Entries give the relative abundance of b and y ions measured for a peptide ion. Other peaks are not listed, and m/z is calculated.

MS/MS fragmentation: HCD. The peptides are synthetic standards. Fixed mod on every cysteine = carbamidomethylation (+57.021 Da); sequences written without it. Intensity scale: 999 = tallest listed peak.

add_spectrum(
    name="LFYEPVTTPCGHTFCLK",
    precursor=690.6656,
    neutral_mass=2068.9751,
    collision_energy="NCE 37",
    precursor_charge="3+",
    mz_values=np.array([147.113,260.197,261.160,284.152,420.228,424.223,511.731,560.257,567.296,610.781,650.318,661.305,668.344,710.839,759.366,805.403,862.424,1022.455,1119.507,1220.555,1321.603,1420.671,1517.724]),
    intensity_values=np.array([150,90,709,20,150,80,70,549,130,90,20,60,210,10,80,110,220,140,999,160,250,20,60]),
    ann=["y1+","y2+","b2+","y4++","y3+","b3+","y8++","y9++","y4+","y10++","b5+","y11++","y5+","y12++","y13++","y6+","y7+","y8+","y9+","y10+","y11+","y12+","y13+"]
)

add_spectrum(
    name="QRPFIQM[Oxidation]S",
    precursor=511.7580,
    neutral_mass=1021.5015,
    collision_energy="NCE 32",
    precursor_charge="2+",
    mz_values=np.array([253.085,285.167,385.719,494.228,529.288,642.372,738.349,770.431]),
    intensity_values=np.array([470,400,470,80,490,969,160,999]),
    ann=["y2+","b2+","b6++","y4+","b4+","b5+","y6+","b6+"]
)

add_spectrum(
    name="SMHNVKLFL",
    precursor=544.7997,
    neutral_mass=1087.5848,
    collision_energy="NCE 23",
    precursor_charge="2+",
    mz_values=np.array([132.102,219.080,279.170,356.139,392.254,405.718,435.763,470.182,479.252,501.284,520.349,569.250,619.418,697.345,733.461,810.429,870.520,957.497]),
    intensity_values=np.array([90,50,310,160,20,90,999,90,689,90,80,160,50,100,220,290,160,90]),
    ann=["y1+","b2+","y2+","b3+","y3+","b7++","y7++","b4+","b8++","y8++","y4+","b5+","y5+","b6+","y6+","b7+","y7+","b8+"]
)

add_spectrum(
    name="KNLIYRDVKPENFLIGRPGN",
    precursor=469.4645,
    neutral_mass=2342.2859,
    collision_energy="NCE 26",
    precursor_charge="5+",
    mz_values=np.array([133.061,250.632,287.135,307.174,356.229,443.236,452.256,469.313,490.940,500.258,501.790,519.279,539.963,565.838,577.658,613.342,615.352,678.885,735.907,809.441]),
    intensity_values=np.array([50,10,70,60,10,20,30,30,100,999,50,30,490,20,180,450,30,60,40,60]),
    ann=["y1+","y5++","y3+","y6++","b3+","y4+","b7++","b4+","b12+++","y5+","b8++","y14+++","b13+++","b9++","b14+++","y6+","b15+++","b11++","b12++","b13++"]
)